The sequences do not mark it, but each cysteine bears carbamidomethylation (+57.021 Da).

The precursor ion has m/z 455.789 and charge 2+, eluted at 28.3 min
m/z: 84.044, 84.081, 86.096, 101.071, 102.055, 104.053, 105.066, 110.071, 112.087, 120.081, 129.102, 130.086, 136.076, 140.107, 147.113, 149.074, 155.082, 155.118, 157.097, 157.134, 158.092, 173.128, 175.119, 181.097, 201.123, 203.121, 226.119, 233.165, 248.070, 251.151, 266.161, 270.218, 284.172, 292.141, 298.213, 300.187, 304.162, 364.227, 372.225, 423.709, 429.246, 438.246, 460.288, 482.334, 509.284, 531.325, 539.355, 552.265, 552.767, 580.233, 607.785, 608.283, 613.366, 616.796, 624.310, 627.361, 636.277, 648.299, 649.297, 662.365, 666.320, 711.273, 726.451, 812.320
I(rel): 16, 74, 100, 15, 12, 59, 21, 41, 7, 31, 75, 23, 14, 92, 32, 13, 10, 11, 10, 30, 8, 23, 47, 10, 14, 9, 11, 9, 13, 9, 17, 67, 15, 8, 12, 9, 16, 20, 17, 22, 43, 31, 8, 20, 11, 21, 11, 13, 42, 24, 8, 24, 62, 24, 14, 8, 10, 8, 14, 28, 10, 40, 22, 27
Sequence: K[Propionyl]LK[Propionyl]GPQK (0.90)
Elemental formula: C42H75N11O11; Calculated monoisotopic mass: 909.5648 Da; Intensity explained: 40%; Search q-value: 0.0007; From protein: 6-phosphogluconate dehydrogenase, decarboxylating (PGD, P52209); Residues: 303-309; Taxon: Homo sapiens; Neutral mass: 909.563 Da
What each peak is: 86.096 [immonium L/I], 129.102 [y1-H2O], 84.081 [immonium K-NH3], 270.218 [a2], 613.366 [y5], 429.246 [y4], 147.113 [y1], 157.134 [a1], 130.086 [y1-NH3], 726.451 [y6], 482.334 [b3], 372.225 [y3], 84.044 [immonium Q-NH3], 101.071 [immonium Q], 298.213 [b2], 539.355 [b4]

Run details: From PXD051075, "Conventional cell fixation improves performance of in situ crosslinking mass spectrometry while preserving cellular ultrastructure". The study's record names Escherichia coli and Homo sapiens. Conditions of this sample: strain: A549; material: cells; treatment: no fixation; dose: 1 mM labeling reagent; time: 30 min labeling; medium: Ham's F-12K with 10% FBS. Protease: trypsin. Acquisition: HCD on Orbitrap Eclipse.